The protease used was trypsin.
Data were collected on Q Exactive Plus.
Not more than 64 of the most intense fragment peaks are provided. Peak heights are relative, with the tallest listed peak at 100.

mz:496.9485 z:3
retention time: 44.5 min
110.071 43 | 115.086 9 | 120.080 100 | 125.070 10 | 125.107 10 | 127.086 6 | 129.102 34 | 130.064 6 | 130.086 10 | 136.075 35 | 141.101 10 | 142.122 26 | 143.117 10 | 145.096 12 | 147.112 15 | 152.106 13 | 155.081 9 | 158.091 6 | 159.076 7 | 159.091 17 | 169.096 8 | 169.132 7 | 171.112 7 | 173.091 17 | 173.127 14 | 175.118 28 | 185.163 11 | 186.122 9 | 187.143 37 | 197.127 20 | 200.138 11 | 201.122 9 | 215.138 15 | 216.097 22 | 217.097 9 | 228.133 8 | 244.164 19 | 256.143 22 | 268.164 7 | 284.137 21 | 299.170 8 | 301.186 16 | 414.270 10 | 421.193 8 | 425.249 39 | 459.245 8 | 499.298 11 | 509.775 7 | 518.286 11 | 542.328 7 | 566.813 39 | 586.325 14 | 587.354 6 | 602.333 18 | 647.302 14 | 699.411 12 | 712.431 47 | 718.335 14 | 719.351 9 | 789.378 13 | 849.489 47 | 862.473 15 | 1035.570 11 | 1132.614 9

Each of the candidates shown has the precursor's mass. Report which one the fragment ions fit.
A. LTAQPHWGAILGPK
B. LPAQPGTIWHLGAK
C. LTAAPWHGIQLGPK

C

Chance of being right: 99%
Fragment annotation:
- immonium H, 110.07
- internal GP-CO, 127.09
- y1-H2O, 129.10
- y1-NH3, 130.09
- internal AP-CO, 141.10
- internal GI-CO, 143.12
- internal TA-CO, 145.10
- y1, 147.11
- internal GP, 155.08
- immonium W, 159.09
- internal AP, 169.10
- internal GI, 171.11
- internal TA, 173.09
- a2, 187.14
- b2-H2O, 197.13
- b2, 215.14
- y2, 244.16
- internal PW-CO, 256.14
- b3-H2O, 268.16
- internal PW, 284.14
- internal GIQ, 299.17
- y3, 301.19
- y4, 414.27
- internal PWH, 421.19
- y8^2, 425.25
- y9-NH3^2, 509.78
- y9^2, 518.29
- y5, 542.33
- y10^2, 566.81
- y11^2, 602.33
- y7, 712.43
- y8, 849.49
- y9, 1035.57
- y10, 1132.61
Likely co-fragmented peptide: FNLNHYISPNLR (3+, m/z 496.60): y1 175.12, y4 499.30, y5 586.33, y6 699.41, y7 862.47